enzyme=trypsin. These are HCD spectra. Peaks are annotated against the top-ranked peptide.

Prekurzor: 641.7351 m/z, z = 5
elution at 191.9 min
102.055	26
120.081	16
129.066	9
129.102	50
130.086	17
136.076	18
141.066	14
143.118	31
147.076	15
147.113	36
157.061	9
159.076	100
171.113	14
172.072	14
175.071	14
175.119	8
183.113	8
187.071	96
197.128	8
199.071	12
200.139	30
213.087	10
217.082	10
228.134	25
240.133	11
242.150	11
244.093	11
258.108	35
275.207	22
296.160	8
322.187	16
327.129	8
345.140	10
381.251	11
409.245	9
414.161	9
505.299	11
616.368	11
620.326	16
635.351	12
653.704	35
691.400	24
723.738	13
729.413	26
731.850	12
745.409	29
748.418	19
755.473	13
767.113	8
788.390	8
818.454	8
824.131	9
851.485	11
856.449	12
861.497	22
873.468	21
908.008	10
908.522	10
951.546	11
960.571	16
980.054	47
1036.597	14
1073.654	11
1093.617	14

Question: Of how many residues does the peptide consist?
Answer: 30 residues.

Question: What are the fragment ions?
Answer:
  147.113 y1
  275.207 y2
  505.299 y4
  620.326 y5
  748.418 y6
  861.497 y7
  960.571 y8
  1073.654 y9
  851.485 y14^2+
  951.546 y16^2+
  980.054 y17^2+
  653.704 y17^3+
  1036.597 y18^2+
  691.400 y18^3+
  1093.617 y19^2+
  729.413 y19^3+
  767.113 y20^3+
  824.131 y22^3+
  187.071 b2
  258.108 b3
  345.140 b4
  129.102 y1-18
  130.086 y1-17
  327.129 b4-18
  414.161 b5-18
  159.076 a2
  143.118 LG-28 internal
  147.076 SS-28 internal
  157.061 SS-18 internal
  171.113 LG internal
  172.072 GN internal
  175.071 SS internal
  199.071 SE-18 internal
  200.139 NL-28 internal
  217.082 SE internal
  228.134 NL internal
  102.055 immonium E

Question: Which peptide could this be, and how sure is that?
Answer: DAASSSSEGNLNLGSLEEKEIIVIKDTEKK
ID confidence: near certain
Next best: none in contention

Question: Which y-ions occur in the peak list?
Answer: y1, y2, y4, y5, y6, y7, y8, y9, y14, y16, y17, y18, y19, y20 and y22.

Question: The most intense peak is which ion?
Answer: The peak at m/z 159.076 belongs to a2, i.e. the first 2 residues (DA), charge 1+, minus CO.